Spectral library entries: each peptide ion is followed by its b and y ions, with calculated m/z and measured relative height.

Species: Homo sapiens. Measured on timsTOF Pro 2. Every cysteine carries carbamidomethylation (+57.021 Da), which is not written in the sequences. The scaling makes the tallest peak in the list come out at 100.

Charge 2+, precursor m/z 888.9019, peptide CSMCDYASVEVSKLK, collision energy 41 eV
  Mz=260.197 ab=18 label=y2
  Mz=379.110 ab=90 label=b3
  Mz=388.292 ab=100 label=y3
  Mz=475.324 ab=60 label=y4
  Mz=539.141 ab=52 label=b4
  Mz=654.168 ab=63 label=b5
  Mz=703.435 ab=79 label=y6
  Mz=802.503 ab=83 label=y7
  Mz=817.231 ab=35 label=b6
  Mz=888.268 ab=52 label=b7
  Mz=889.535 ab=39 label=y8
  Mz=960.572 ab=21 label=y9
  Mz=1123.636 ab=19 label=y10
  Mz=1238.663 ab=50 label=y11
  Mz=1302.480 ab=15 label=b11
  Mz=1398.693 ab=40 label=y12
  Mz=1529.734 ab=37 label=y13

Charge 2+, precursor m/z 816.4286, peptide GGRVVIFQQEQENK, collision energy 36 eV
  Mz=261.156 ab=77 label=y2
  Mz=370.220 ab=78 label=b4
  Mz=469.288 ab=100 label=b5
  Mz=518.257 ab=57 label=y4
  Mz=582.372 ab=70 label=b6
  Mz=647.299 ab=85 label=y5
  Mz=729.441 ab=47 label=b7
  Mz=775.358 ab=87 label=y6
  Mz=857.499 ab=56 label=b8
  Mz=1050.485 ab=41 label=y8
  Mz=1163.569 ab=46 label=y9
  Mz=1242.659 ab=64 label=b11
  Mz=1371.702 ab=77 label=b12

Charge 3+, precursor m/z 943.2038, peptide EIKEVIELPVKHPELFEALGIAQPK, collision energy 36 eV
  Mz=371.229 ab=54 label=b3
  Mz=372.224 ab=22 label=y3
  Mz=443.261 ab=70 label=y4
  Mz=500.271 ab=91 label=b4
  Mz=599.340 ab=38 label=b5
  Mz=613.367 ab=33 label=y6
  Mz=841.467 ab=34 label=b7
  Mz=937.530 ab=80 label=y17++
  Mz=994.072 ab=65 label=y18++
  Mz=1051.580 ab=7 label=b18++
  Mz=1058.594 ab=83 label=y19++
  Mz=1073.599 ab=67 label=y10
  Mz=1108.122 ab=100 label=b19++
  Mz=1115.136 ab=93 label=y20++
  Mz=1136.633 ab=55 label=b20++
  Mz=1193.175 ab=65 label=b21++
  Mz=1293.239 ab=64 label=y23++

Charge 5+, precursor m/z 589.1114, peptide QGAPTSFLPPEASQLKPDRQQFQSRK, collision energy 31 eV
  Mz=257.124 ab=43 label=b3
  Mz=333.190 ab=57 label=y5++
  Mz=455.225 ab=43 label=b5
  Mz=518.305 ab=38 label=y4
  Mz=539.299 ab=50 label=y8++
  Mz=542.257 ab=68 label=b6
  Mz=645.339 ab=100 label=y10++
  Mz=665.373 ab=11 label=y5
  Mz=689.325 ab=76 label=b7
  Mz=709.387 ab=41 label=y11++
  Mz=765.929 ab=57 label=y12++
  Mz=793.432 ab=41 label=y6
  Mz=802.409 ab=34 label=b8
  Mz=826.936 ab=38 label=b16++
  Mz=829.958 ab=29 label=y13++
  Mz=873.474 ab=43 label=y14++
  Mz=875.462 ab=48 label=b17++
  Mz=899.462 ab=24 label=b9
  Mz=908.992 ab=82 label=y15++
  Mz=921.490 ab=37 label=y7
  Mz=973.514 ab=49 label=y16++
  Mz=1011.026 ab=28 label=b19++
  Mz=1022.040 ab=41 label=y17++
  Mz=1070.567 ab=29 label=y18++
  Mz=1212.619 ab=9 label=b22++
  Mz=1283.627 ab=39 label=b13
  Mz=1289.671 ab=21 label=y10

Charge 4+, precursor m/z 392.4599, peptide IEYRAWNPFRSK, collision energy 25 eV
  Mz=317.687 ab=100 label=y5++
  Mz=390.246 ab=73 label=y3
  Mz=537.314 ab=46 label=y4
  Mz=634.367 ab=58 label=y5
  Mz=748.410 ab=49 label=y6
  Mz=934.489 ab=14 label=y7

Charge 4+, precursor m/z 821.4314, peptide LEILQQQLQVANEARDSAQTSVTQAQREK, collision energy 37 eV
  Mz=243.134 ab=100 label=b2
  Mz=356.218 ab=44 label=b3
  Mz=380.209 ab=40 label=y6++
  Mz=469.302 ab=45 label=b4
  Mz=560.315 ab=27 label=y4
  Mz=597.361 ab=23 label=b5
  Mz=631.352 ab=22 label=y5
  Mz=725.419 ab=29 label=b6
  Mz=759.411 ab=29 label=y6
  Mz=774.884 ab=26 label=y14++
  Mz=853.478 ab=46 label=b7
  Mz=860.458 ab=51 label=y7
  Mz=959.527 ab=31 label=y8
  Mz=966.562 ab=35 label=b8
  Mz=1009.996 ab=35 label=y18++
  Mz=1045.515 ab=40 label=y19++
  Mz=1046.559 ab=44 label=y9
  Mz=1094.620 ab=17 label=b9
  Mz=1095.049 ab=23 label=y20++
  Mz=1119.080 ab=37 label=b20++
  Mz=1147.607 ab=22 label=y10
  Mz=1159.078 ab=23 label=y21++
  Mz=1215.620 ab=29 label=y22++
  Mz=1275.665 ab=17 label=y11
  Mz=1279.650 ab=29 label=y23++
  Mz=1407.708 ab=12 label=y25++
  Mz=1433.734 ab=21 label=y13

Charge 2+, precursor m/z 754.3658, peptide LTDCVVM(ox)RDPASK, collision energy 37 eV
  Mz=402.235 ab=100 label=y4
  Mz=517.262 ab=5 label=y5
  Mz=589.265 ab=6 label=b5
  Mz=673.363 ab=41 label=y6
  Mz=820.398 ab=28 label=y7
  Mz=919.467 ab=17 label=y8
  Mz=1018.535 ab=42 label=y9
  Mz=1106.497 ab=34 label=b9
  Mz=1274.587 ab=40 label=b11
  Mz=1293.593 ab=13 label=y11

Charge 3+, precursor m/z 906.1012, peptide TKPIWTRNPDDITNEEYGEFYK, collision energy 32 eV
  Mz=230.150 ab=91 label=b2
  Mz=457.245 ab=57 label=y3
  Mz=719.378 ab=60 label=b12++
  Mz=769.902 ab=57 label=b13++
  Mz=806.372 ab=28 label=y6
  Mz=1130.529 ab=100 label=b19++
  Mz=1244.077 ab=60 label=y20++
  Mz=1285.595 ab=19 label=b21++

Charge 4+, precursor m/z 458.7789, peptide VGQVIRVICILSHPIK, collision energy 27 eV
  Mz=260.197 ab=40 label=y2
  Mz=285.156 ab=37 label=b3
  Mz=327.208 ab=34 label=b6++
  Mz=347.716 ab=65 label=y6++
  Mz=357.250 ab=88 label=y3
  Mz=404.258 ab=31 label=y7++
  Mz=484.273 ab=30 label=y8++
  Mz=494.309 ab=34 label=y4
  Mz=497.308 ab=28 label=b5
  Mz=540.815 ab=39 label=y9++
  Mz=581.341 ab=89 label=y5
  Mz=653.409 ab=65 label=b6
  Mz=668.400 ab=44 label=y11++
  Mz=694.425 ab=65 label=y6
  Mz=724.942 ab=100 label=y12++
  Mz=752.478 ab=49 label=b7
  Mz=774.476 ab=48 label=y13++
  Mz=807.509 ab=49 label=y7
  Mz=843.498 ab=13 label=b15++
  Mz=865.562 ab=20 label=b8
  Mz=967.539 ab=42 label=y8
  Mz=1025.592 ab=9 label=b9
  Mz=1080.623 ab=26 label=y9
  Mz=1138.677 ab=33 label=b10
  Mz=1251.761 ab=7 label=b11

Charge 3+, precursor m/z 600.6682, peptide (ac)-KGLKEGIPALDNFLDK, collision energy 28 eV
  Mz=262.140 ab=33 label=y2
  Mz=375.224 ab=51 label=y3
  Mz=376.185 ab=51 label=y6++
  Mz=468.245 ab=24 label=y8++
  Mz=468.779 ab=50 label=b9++
  Mz=516.772 ab=41 label=y9++
  Mz=573.314 ab=100 label=y10++
  Mz=655.377 ab=71 label=b6
  Mz=713.390 ab=39 label=b13++
  Mz=768.461 ab=26 label=b7
  Mz=786.935 ab=44 label=y14++
  Mz=864.446 ab=47 label=y7
  Mz=1145.620 ab=30 label=y10